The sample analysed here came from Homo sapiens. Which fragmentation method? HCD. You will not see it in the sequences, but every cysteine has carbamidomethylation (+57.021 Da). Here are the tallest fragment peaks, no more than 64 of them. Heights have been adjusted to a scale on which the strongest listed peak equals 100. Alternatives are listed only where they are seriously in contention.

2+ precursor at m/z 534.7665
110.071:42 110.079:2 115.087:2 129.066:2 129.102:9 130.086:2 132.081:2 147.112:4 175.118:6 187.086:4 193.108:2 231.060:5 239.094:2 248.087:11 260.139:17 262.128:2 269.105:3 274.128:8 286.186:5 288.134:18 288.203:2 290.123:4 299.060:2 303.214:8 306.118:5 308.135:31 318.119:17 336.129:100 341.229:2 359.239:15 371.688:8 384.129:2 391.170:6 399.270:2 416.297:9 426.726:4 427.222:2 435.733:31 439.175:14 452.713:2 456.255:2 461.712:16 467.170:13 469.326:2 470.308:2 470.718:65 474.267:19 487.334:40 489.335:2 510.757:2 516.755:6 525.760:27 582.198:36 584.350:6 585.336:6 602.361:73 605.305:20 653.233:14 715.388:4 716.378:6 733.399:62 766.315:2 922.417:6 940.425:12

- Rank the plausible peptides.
  (pyro)-QSHMDALRK
P(correct): 99%

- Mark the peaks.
  336.129 b3 | 602.361 y5 | 733.399 y6 | 110.071 Imm-H | 487.334 y4 | 582.198 b5 | 308.135 a3 | 435.733 y7^2 | 525.760 p-18^2 | 318.119 b3-18 | 461.712 b8^2 | 653.233 b6 | 439.175 a4 | 467.170 b4 | 129.102 y1-18 | 416.297 y3 | 303.214 y2 | 584.350 y5-18 | 585.336 y5-17 | 716.378 y6-17 | 922.417 b8 | 286.186 y2-17 | 715.388 y6-18 | 147.112 y1 | 426.726 y7-18^2 | 269.105 int. HM | 766.315 b7 | 470.308 y4-17 | 456.255 int. DALR | 341.229 int. ALR | 427.222 y7-17^2 | 399.270 y3-17 | 130.086 y1-17 | 469.326 y4-18